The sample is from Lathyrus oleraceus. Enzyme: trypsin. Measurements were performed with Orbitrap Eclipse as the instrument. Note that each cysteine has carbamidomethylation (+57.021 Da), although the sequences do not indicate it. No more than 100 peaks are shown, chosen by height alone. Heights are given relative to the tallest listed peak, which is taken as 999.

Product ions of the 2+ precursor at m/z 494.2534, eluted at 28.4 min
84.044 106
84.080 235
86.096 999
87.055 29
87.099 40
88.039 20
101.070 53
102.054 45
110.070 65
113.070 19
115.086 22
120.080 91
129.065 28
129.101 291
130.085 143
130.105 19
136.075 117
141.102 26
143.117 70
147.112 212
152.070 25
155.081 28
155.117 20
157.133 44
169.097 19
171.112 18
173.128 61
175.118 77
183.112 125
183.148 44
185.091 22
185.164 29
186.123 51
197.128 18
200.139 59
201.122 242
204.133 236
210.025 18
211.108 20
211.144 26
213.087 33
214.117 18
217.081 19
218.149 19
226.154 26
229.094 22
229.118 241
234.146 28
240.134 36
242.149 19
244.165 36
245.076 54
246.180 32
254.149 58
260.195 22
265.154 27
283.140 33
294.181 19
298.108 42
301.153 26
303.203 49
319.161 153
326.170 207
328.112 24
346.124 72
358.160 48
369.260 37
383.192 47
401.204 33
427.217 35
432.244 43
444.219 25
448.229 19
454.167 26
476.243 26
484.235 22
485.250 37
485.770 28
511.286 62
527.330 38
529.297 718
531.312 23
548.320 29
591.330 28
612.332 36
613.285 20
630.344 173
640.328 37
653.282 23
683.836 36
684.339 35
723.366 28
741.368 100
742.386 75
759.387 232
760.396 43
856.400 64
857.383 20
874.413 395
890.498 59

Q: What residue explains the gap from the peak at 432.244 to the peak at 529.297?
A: The gap amounts to 97.053; the matching residue is proline (P) at residue mass 97.053.

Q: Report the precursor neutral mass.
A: 986.492 Da, which is the difference m/z − 1.00728 multiplied by 2.

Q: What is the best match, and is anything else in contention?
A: IDETPLDGK (confidence 99%)

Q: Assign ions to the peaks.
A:
mz,ion
86.096,Imm-L/I
529.297,y5
874.413,y8
129.101,y1-H2O
201.122,a2
229.118,b2
204.133,y2
84.080,Imm-K-NH3
759.387,y7
147.112,y1
326.170,int PLD
630.344,y6
319.161,y3
130.085,y1-NH3
84.044,Imm-E-H2O
346.124,int DET
856.400,y8-H2O
511.286,y5-H2O
245.076,int DE
186.123,y2-H2O
358.160,b3
383.192,int PLDG
102.054,Imm-E
183.148,int PL-CO
432.244,y4
760.396,y7 isotope
87.099,Imm-L/I isotope
485.250,precursor-H2O 2+
612.332,y6-H2O
427.217,int TPLD
265.154,y5 2+
211.144,int PL
301.153,y3-H2O
328.112,int DET-H2O
211.108,b2-H2O
88.039,Imm-D
857.383,y8-NH3
130.105,y1-H2O isotope
217.081,int DE-CO

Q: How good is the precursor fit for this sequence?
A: Theory gives m/z 494.2533; the error is then +0.2 ppm.

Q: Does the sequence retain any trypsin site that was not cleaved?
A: It has none.

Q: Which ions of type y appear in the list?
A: y1, y2, y3, y4, y5, y6, y7 and y8.

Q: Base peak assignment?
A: Ion: Imm-L/I. m/z: 86.096. Corresponds to the immonium ion of leucine or isoleucine.